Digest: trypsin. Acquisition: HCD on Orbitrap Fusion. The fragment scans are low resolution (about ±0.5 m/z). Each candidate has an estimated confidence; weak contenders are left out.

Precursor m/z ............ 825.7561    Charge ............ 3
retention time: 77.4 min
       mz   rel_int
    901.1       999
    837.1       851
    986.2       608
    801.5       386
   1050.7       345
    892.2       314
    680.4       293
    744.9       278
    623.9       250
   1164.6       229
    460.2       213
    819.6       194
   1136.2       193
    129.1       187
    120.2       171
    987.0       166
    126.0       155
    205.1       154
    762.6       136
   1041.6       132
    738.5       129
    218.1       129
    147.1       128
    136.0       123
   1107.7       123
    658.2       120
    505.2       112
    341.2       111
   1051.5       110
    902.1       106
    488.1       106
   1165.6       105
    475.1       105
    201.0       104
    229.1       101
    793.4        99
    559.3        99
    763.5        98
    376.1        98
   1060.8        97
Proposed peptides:
* FGGNEK(ac)QALELPRELFEEQAK 90%
Modifications: acetylation on K6
Molecular formula: C110H171N29O36
Monoisotopic mass: 2474.2442 Da
Error: +0.9 ppm
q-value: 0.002
Observed mass: 2474.246 Da
Stretches of unproven order: P12-E17, E18-Q19
Matched peaks: 120.2 immonium F, 129.1 y1-H2O+, 147.1 y1+, 201.0 y2-NH3+, 205.1 b2+, 218.1 y2+, 376.1 b4+, 475.1 y4+, 488.1 b5-NH3+, 505.2 b5+, 623.9 y10++, 658.2 b6-NH3+, 680.4 y11++, 744.9 y12++, 801.5 y13++, 837.1 y14++, 892.2 y15-H2O++, 901.1 y15++, 986.2 y16++, 1041.6 y17-H2O++, 1050.7 y17++, 1107.7 y18++, 1136.2 y19++, 1164.6 y20++